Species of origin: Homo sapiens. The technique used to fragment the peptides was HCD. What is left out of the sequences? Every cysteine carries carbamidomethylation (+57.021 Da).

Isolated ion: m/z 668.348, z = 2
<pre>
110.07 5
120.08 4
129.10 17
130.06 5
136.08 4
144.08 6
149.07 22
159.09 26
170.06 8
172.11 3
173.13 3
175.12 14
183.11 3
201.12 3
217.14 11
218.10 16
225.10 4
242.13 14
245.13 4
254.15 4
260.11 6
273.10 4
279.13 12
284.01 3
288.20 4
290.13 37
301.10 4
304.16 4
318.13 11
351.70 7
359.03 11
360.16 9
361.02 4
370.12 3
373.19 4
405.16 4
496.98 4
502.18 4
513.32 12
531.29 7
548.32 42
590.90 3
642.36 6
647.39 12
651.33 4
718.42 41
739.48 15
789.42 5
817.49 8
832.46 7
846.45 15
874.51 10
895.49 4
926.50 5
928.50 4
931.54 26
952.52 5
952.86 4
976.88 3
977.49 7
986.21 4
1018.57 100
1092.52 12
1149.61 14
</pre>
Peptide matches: {"WMSGGVAVPLYR": 0.99}
Molecular formula: C62H94N16O15S
Explained intensity: 52%
Protein's organism: Homo sapiens
Neutral mass: 1334.681 Da
Residues the ladder does not order: P9-Y11
Marked peaks:
mz,ion
1018.57,y10+
548.32,y4+
718.42,y6+
290.13,a2+
159.09,immonium W
931.54,y9+
175.12,y1+
1149.61,y11+
647.39,y5+
318.13,b2+
874.51,y8+
817.49,y7+
531.29,y4-NH3+
136.08,immonium Y
405.16,b3+